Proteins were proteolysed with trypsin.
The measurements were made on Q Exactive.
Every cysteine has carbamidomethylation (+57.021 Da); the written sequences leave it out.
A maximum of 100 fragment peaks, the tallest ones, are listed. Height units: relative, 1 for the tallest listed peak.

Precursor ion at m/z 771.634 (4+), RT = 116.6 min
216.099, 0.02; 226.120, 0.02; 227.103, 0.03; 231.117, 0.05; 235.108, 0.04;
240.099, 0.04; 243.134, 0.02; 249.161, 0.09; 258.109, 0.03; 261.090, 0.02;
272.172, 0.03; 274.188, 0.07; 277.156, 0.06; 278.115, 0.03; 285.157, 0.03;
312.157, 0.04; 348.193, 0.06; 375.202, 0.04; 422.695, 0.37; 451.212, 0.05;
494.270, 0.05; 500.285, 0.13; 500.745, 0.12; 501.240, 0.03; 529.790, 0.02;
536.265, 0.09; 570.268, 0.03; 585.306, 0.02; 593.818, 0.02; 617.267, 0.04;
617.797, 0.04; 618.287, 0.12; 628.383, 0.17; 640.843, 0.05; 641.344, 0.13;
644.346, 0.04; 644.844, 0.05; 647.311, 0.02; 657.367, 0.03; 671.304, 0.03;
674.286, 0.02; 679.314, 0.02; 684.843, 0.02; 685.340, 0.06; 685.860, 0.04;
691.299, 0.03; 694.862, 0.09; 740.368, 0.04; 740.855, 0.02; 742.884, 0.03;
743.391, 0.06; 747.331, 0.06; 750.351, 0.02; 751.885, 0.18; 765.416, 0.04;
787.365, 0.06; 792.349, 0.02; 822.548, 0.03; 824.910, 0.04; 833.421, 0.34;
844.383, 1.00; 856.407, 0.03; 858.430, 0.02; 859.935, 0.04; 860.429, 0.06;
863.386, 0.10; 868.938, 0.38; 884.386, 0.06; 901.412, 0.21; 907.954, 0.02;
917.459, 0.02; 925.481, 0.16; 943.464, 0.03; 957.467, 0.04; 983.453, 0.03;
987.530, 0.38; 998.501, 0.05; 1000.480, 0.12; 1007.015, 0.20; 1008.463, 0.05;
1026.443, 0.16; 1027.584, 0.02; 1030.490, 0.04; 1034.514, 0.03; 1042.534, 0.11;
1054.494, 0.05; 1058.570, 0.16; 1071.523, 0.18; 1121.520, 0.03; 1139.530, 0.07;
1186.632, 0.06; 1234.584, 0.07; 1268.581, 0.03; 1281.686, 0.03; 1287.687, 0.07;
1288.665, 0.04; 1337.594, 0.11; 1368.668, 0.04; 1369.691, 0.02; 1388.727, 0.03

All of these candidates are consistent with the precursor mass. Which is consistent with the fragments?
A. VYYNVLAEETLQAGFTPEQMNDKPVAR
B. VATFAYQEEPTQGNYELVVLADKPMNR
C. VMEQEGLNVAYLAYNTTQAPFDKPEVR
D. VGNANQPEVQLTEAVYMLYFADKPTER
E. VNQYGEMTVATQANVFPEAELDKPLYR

Answer: C
How many b and y ions match? 0 for A, 1 for B, 27 for C, 0 for D and 4 for E.

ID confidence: confident, 99%
Explained peaks: 216.099 is internal-NT; 227.103 is internal-PE; 231.117 is b2; 235.108 is internal-AY; 240.099 is internal-EQ-H2O; 249.161 is internal-YL-CO; 258.109 is internal-EQ; 261.090 is internal-ME; 274.188 is y2; 277.156 is internal-YL; 278.115 is internal-YN; 285.157 is internal-GLN; 348.193 is internal-AYL; 494.270 is y8++; 500.285 is y4; 529.790 is y9++; 585.306 is y10-NH3++; 593.818 is y10++; 617.267 is b5; 628.383 is y5; 644.346 is y11++; 644.844 is y11++ isotope; 674.286 is b6; 685.860 is y12-H2O++; 694.862 is y12++; 742.884 is y13-H2O++; 751.885 is y13++; 787.365 is b7; 824.910 is y14-NH3++; 833.421 is y14++; 859.935 is y15-H2O++; 860.429 is y15-NH3++; 868.938 is y15++; 884.386 is b8-NH3; 901.412 is b8; 925.481 is y16++; 983.453 is b9-NH3; 987.530 is y8; 998.501 is y17-NH3++; 1000.480 is b9; 1007.015 is y17++; 1042.534 is y18++; 1054.494 is b10-NH3; 1058.570 is y9; 1071.523 is b10; 1186.632 is y10; 1234.584 is b11; 1287.687 is y11; 1388.727 is y12